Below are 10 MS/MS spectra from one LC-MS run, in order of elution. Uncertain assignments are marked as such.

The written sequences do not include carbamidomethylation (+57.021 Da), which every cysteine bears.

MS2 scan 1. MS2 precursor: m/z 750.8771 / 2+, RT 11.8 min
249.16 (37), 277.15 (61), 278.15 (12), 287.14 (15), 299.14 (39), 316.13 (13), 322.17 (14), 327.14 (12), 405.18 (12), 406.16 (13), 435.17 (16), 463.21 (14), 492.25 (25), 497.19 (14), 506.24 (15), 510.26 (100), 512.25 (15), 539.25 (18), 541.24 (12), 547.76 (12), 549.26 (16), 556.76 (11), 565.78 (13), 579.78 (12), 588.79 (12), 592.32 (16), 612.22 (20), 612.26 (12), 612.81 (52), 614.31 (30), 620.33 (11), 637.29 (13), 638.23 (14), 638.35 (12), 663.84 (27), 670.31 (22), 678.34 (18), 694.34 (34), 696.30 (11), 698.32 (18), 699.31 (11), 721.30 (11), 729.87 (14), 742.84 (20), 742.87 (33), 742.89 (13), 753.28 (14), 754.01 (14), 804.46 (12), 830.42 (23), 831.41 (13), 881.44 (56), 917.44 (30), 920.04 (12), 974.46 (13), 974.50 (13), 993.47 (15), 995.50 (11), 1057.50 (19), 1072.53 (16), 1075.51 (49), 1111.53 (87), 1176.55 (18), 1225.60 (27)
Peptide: IYITEENKPHEK - 99%
Mods: none
Theoretical neutral mass: 1499.7620 Da
Precursor error: -14.9 ppm
Order not fixed by the main ion series: T4-E5, E6-N7, P9-H10, E11-K12
Explained peaks:
- 249.16: a2
- 277.15: b2
- 492.25: y4-H2O
- 510.26: y4
- 547.76: y9-NH3^2
- 612.81: y10^2
- 620.33: b5
- 638.35: y5
- 694.34: y11^2
- 881.44: y7
- 974.46: b8-NH3
- 1111.53: y9
- 1225.60: b10

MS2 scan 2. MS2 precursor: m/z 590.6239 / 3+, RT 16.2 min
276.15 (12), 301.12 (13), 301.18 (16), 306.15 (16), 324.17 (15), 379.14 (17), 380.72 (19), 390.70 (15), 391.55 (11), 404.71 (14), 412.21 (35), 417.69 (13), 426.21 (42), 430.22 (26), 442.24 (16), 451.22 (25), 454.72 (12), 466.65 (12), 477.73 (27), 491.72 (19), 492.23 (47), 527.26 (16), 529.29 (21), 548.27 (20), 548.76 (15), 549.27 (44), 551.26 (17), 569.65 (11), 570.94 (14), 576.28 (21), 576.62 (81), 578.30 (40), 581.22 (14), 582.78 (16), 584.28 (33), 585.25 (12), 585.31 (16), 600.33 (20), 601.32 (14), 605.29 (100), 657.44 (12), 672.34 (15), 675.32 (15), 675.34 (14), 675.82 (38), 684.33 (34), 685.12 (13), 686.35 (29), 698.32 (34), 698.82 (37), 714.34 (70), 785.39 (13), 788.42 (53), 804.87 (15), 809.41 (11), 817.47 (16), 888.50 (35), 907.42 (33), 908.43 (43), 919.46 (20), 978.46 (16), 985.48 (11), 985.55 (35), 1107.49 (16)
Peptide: RK(carb)EQEHMINWVEK - 85%
Mods: carbamylation on K2
Theoretical neutral mass: 1768.8679 Da
Precursor error: -10.2 ppm
Order not fixed by the main ion series: R1-Q4, E12-K13
Explained peaks:
- 276.15: y2
- 417.69: b6-NH3^2
- 426.21: b6^2
- 491.72: b7^2
- 548.27: b8^2
- 584.28: y9-H2O^2
- 585.31: b4
- 605.29: b9^2
- 675.34: y5
- 686.35: a5
- 698.32: b10^2
- 698.82: b10^2 M+1
- 714.34: b5
- 788.42: y6
- 919.46: y7

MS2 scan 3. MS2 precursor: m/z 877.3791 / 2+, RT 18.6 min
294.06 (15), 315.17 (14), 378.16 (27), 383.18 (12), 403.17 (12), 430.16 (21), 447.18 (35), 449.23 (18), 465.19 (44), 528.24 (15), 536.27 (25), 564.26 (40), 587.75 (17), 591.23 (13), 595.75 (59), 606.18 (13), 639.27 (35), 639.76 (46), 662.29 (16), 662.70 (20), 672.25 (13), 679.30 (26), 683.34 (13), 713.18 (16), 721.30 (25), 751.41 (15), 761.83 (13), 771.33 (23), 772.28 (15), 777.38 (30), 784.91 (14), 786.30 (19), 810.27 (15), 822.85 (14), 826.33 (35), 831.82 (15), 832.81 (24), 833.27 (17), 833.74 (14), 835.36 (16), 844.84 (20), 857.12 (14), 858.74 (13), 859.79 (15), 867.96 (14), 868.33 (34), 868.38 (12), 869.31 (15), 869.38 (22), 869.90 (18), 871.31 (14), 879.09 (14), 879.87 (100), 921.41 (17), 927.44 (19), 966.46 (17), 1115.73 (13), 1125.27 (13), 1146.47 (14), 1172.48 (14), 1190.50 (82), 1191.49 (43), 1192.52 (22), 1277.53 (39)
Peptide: none found

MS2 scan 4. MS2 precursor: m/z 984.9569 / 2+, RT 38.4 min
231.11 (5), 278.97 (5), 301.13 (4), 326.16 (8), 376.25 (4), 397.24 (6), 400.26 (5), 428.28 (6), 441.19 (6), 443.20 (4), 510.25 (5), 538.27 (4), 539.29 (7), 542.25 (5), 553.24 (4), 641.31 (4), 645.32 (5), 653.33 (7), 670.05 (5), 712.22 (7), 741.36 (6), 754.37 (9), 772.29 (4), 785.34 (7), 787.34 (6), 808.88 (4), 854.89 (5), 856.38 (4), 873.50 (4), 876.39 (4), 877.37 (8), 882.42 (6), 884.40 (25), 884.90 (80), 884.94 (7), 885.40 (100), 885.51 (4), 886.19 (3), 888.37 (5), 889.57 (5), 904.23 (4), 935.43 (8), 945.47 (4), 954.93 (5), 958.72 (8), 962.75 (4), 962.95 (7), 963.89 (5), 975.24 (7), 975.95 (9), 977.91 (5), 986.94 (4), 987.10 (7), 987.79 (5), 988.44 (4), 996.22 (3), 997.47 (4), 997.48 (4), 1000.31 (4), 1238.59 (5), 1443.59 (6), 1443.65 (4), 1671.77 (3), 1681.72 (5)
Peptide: VTPVEN(deam)TMVDQTDYSIR - 98%
Mods: deamidation on N6
Theoretical neutral mass: 1967.9146 Da
Precursor error: -7.8 ppm
Order not fixed by the main ion series: T7-V9, D13-S15, I16-R17
Explained peaks:
- 397.24: b4
- 641.31: b6
- 653.33: y5
- 754.37: y6
- 856.38: b8-NH3
- 876.39: y15-NH3^2
- 882.42: y7
- 884.90: y15^2
- 885.40: y15^2 M+1
- 935.43: y16^2
- 975.95: precursor-H2O^2
- 997.47: y8
- 1443.65: y12
- 1671.77: y14
- 1681.72: b15

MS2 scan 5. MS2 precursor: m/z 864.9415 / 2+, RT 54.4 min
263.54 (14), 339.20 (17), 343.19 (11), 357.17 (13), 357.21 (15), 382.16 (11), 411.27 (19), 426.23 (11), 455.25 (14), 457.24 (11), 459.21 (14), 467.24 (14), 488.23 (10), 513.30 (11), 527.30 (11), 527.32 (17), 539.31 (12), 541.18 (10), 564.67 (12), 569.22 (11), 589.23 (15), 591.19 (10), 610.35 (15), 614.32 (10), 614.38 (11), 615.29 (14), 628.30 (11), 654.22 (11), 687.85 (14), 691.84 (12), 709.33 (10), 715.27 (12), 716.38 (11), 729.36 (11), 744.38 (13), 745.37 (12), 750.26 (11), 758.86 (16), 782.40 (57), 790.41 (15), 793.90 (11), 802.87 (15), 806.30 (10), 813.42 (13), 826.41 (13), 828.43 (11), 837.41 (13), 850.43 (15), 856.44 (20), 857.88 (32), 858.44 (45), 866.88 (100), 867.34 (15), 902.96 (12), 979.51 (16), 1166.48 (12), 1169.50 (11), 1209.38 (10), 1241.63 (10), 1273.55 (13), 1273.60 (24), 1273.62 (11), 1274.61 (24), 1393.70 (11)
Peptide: AATIVATSEGS(-h2o)LWGLDR - 15%; alternatively AATIVATSEGSLWGLD(-h2o)R - 15%
Positional isomers that this scan does not fully resolve.
Explained peaks, taking the likeliest candidate:
- 339.20: b4-H2O
- 357.21: b4
- 527.32: b6
- 610.35: b7-H2O
- 628.30: y12-H2O^2
- 793.90: y15^2
- 826.41: b9-H2O
- 828.43: y7
- 856.44: precursor-NH3^2
- 1273.62: y12

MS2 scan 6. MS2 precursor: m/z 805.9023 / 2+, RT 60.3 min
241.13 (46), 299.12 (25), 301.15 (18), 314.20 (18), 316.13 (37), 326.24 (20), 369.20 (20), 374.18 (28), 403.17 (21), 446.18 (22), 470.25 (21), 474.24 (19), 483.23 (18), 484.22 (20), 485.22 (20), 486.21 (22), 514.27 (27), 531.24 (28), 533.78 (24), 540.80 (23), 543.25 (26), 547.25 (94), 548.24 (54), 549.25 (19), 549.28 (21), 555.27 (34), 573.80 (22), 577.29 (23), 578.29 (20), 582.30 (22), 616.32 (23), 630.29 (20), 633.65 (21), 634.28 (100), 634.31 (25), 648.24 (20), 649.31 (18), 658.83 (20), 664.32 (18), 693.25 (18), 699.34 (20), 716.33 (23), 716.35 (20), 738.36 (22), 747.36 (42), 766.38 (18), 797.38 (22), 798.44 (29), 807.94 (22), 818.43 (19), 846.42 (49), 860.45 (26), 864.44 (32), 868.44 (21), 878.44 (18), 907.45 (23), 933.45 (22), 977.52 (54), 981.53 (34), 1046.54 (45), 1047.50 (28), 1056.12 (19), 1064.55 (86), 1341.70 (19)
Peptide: VVSQYSSLLSPMSVN - 90%
Mods: none
Theoretical neutral mass: 1609.8022 Da
Precursor error: -7.5 ppm
Order not fixed by the main ion series: V1-Y5, P11-N15
Explained peaks:
- 301.15: y3-H2O
- 314.20: internal SLL
- 316.13: internal SPM
- 547.25: y5
- 577.29: b5
- 634.28: y6
- 664.32: b6
- 747.36: y7
- 797.38: precursor-NH3^2
- 846.42: b8-H2O
- 860.45: y8
- 864.44: b8
- 977.52: b9
- 1046.54: b10-H2O
- 1064.55: b10

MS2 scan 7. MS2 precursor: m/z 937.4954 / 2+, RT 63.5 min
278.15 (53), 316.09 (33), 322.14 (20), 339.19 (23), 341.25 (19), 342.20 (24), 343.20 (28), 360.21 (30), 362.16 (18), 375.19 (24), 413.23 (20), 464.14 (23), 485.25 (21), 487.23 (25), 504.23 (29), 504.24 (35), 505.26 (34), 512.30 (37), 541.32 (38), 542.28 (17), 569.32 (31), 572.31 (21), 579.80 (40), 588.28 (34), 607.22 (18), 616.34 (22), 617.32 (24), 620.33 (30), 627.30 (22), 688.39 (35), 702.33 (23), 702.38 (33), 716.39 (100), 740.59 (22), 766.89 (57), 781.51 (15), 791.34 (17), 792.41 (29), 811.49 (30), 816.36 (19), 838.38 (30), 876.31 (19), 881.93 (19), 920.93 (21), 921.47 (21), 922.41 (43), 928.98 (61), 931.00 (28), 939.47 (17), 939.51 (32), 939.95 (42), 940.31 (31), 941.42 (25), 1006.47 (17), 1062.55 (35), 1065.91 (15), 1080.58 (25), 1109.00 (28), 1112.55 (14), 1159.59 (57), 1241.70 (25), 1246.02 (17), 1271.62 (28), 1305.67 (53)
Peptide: VLELNFPASSSLIGSPSR - 30%
Explained peaks:
- 342.20: b3
- 569.32: b5
- 579.80: y12^2
- 616.34: y6
- 688.39: a6
- 716.39: b6
- 766.89: y15^2
- 928.98: precursor-NH3^2
- 1305.67: y13

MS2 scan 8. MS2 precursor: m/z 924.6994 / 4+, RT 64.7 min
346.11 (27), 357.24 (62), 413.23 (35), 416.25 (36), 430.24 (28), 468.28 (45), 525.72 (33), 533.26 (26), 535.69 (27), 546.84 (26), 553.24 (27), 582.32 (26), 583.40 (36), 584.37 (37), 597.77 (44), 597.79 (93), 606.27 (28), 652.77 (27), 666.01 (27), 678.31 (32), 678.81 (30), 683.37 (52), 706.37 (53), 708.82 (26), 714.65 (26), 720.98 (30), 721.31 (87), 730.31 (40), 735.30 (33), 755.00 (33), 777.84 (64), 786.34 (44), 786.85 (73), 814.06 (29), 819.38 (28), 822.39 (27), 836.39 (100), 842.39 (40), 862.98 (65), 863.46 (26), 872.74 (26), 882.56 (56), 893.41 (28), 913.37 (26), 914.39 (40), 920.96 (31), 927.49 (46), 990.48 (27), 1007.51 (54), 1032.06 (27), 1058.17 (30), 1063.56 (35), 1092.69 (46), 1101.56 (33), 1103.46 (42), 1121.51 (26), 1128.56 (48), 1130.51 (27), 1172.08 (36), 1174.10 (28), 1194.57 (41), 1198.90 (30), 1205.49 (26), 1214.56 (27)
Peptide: TATRPGVYYGQCSEICGANHSFM(ox)PIVAELIPLK - 90%
Mods: oxidation on M23
Theoretical neutral mass: 3694.7946 Da
Precursor error: -7.1 ppm
Order not fixed by the main ion series: A2-R4, P5-V7, Y8-Q11, C12-E14, C16-A18, N19-M23, P24-I25, V26-E28, P31-K33
Explained peaks:
- 346.11: internal GQC
- 357.24: y3
- 430.24: b4
- 546.84: y10^2
- 583.40: y5
- 597.79: b11^2
- 683.37: b7
- 842.39: b15^2
- 862.98: y15^2
- 882.56: y8
- 1063.56: y19^2
- 1092.69: y10
- 1103.46: b20-NH3^2
- 1194.57: b11
- 1198.90: y32^3

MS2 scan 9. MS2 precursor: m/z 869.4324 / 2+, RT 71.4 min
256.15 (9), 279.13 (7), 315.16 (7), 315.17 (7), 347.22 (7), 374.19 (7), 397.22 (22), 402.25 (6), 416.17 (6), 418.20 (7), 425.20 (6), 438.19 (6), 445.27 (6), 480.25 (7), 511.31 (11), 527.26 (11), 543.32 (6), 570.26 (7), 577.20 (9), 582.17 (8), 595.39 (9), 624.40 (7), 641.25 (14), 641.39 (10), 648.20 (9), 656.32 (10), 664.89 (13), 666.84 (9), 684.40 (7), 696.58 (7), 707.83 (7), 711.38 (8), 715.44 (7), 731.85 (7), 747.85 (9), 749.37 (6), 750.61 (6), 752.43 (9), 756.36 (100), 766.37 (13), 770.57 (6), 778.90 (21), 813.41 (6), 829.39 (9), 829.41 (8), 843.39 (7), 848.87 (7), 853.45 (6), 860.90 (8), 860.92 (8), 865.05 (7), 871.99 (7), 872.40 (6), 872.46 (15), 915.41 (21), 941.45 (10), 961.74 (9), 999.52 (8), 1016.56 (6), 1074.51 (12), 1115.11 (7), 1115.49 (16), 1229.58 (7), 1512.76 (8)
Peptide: LLPWLEASFTAASM(ox)GK - 75%
Explained peaks:
- 397.22: internal LPW
- 438.19: y4
- 707.83: y13^2
- 747.85: y14-NH3^2
- 752.43: b6
- 756.36: y14^2
- 860.92: precursor-NH3^2
- 915.41: y9
- 1115.49: y11

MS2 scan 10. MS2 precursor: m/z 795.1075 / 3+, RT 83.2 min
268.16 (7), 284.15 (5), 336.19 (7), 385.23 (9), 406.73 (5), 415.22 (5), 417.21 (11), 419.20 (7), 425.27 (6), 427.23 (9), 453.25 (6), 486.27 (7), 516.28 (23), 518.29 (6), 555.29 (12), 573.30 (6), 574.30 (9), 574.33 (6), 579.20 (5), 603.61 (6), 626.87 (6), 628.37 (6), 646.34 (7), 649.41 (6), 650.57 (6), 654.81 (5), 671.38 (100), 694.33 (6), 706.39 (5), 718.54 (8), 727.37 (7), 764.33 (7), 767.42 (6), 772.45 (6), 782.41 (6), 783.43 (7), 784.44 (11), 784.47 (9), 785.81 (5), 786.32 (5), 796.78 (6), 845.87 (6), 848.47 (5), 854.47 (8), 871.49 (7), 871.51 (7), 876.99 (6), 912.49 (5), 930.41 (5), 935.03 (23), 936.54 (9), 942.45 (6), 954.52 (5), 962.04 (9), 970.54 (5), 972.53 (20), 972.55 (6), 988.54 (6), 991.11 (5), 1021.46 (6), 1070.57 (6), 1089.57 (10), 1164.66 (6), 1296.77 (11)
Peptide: VMTIAPGLFGTPLLTSLPEK(carb)VR - 40%
Explained peaks:
- 336.19: y5^2
- 516.28: b5
- 573.30: internal PGLFGT
- 574.33: y4
- 671.38: y5
- 783.43: b8
- 784.47: y6
- 854.47: y7-NH3
- 871.51: y7
- 876.99: y16-H2O^2
- 912.49: b9-H2O
- 954.52: y8-H2O
- 972.55: y8
- 1070.57: b11-H2O

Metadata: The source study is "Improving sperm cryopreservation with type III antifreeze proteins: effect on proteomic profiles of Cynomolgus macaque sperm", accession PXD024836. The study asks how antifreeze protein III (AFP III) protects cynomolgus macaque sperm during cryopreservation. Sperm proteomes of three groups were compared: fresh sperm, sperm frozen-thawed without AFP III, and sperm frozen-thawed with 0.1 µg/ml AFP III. Experimental condition: organism: Macaca fascicularis; material: sperm. Digestion: trypsin. Instrument = timsTOF Pro.